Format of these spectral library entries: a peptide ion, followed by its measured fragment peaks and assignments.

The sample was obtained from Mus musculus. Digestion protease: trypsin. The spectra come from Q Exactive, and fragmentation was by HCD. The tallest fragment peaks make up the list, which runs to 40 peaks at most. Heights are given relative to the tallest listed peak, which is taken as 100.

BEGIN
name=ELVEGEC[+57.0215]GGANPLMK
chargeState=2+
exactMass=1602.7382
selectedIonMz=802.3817
129.102; 11 <y1-H2O>,
136.075; 12,
147.113; 18 <y1>,
151.571; 10,
159.420; 11,
197.585; 13,
201.125; 12,
215.139; 36 <a2>,
224.104; 16,
243.134; 93 <b2>,
244.166; 19,
254.417; 13,
278.152; 18 <y2>,
293.030; 13,
298.876; 18,
315.203; 26,
326.277; 15,
488.291; 61 <y4>,
635.280; 19,
787.415; 29 <y8>,
821.946; 18,
856.644; 19,
946.598; 24,
947.438; 31 <y9>,
1133.514; 100 <y11>,
1262.555; 35 <y12>
END
Reliability: secure

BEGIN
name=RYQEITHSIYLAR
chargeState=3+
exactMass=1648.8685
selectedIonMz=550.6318
120.081; 9,
129.102; 15,
136.076; 30 <imm(Y)>,
175.119; 30 <y1>,
186.124; 9,
201.123; 19 <internal-SI>,
267.116; 11,
298.187; 10,
404.263; 11,
421.235; 13 <y7-H2O^2+>,
430.244; 16 <y7^2+>,
448.229; 13 <b3>,
450.738; 9,
458.308; 15,
464.735; 18 <b7^2+>,
494.257; 9,
499.246; 33 <b8-H2O^2+>,
508.251; 31 <b8^2+>,
522.303; 42 <y4>,
530.274; 17,
533.301; 14,
541.312; 20,
541.807; 9,
544.627; 40 <precursor-H2O^3+>,
577.272; 47 <b4>,
595.368; 25,
604.806; 13,
635.387; 45 <y5>,
643.347; 10,
690.357; 28 <b5>,
708.451; 10,
722.420; 100 <y6>,
747.381; 19,
749.377; 10,
763.414; 16 <a6>,
773.394; 24 <b6-H2O>,
791.405; 56 <b6>,
859.476; 28 <y7>,
871.516; 16,
960.529; 13 <y8>
END
Reliability: secure